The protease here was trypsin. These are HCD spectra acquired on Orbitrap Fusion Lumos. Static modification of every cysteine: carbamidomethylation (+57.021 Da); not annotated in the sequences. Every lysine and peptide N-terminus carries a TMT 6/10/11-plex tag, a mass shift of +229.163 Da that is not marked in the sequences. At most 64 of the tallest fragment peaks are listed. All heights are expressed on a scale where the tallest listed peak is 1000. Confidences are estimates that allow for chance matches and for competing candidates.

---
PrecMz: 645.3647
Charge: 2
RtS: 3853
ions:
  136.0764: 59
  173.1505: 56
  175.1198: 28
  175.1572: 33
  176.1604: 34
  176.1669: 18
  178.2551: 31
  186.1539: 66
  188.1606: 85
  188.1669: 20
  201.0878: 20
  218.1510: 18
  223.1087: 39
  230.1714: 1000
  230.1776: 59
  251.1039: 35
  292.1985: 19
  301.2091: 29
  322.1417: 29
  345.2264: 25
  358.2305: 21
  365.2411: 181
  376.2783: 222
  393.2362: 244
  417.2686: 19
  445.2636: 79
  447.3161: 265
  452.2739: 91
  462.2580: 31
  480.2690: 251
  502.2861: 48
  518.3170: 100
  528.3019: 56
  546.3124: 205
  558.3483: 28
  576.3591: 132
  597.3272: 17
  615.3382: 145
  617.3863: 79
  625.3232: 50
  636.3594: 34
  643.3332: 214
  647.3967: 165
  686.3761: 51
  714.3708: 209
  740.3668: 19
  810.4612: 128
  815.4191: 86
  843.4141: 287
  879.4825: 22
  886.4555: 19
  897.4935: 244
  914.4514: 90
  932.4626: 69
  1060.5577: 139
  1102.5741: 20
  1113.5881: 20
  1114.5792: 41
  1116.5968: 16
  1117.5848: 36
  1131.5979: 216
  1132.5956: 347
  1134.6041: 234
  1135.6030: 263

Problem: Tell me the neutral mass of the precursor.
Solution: That works out to 1288.715 Da: (m/z − 1.00728) × 2.

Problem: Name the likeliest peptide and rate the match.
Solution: YSYAEAK, 99%

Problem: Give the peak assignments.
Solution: 230.1714 = whole tag; 843.4141 = b5; 447.3161 = y2; 480.2690 = b2; 393.2362 = b1; 897.4935 = y6; 376.2783 = y1; 643.3332 = b3; 714.3708 = b4; 365.2411 = a1; 647.3967 = y4; 615.3382 = a3; 576.3591 = y3; 810.4612 = y5; 452.2739 = a2; 914.4514 = b6; 815.4191 = a5; 136.0764 = immonium Y; 686.3761 = a4; 625.3232 = b3-H2O; 223.1087 = internal-SY-CO; 251.1039 = internal-SY; 636.3594 = precursor-H2O++; 462.2580 = b2-H2O; 322.1417 = internal-SYA; 558.3483 = y3-H2O; 879.4825 = y6-H2O; 201.0878 = internal-AE; 886.4555 = a6

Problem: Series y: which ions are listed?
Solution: y1, y2, y3, y4, y5 and y6.

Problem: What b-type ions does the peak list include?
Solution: b1, b2, b3, b4, b5 and b6.

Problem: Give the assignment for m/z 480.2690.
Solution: Ion b2 is the peak at m/z 480.2690: the first 2 residues (YS), charge 1+.

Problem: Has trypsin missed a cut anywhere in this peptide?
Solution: No missed cleavages.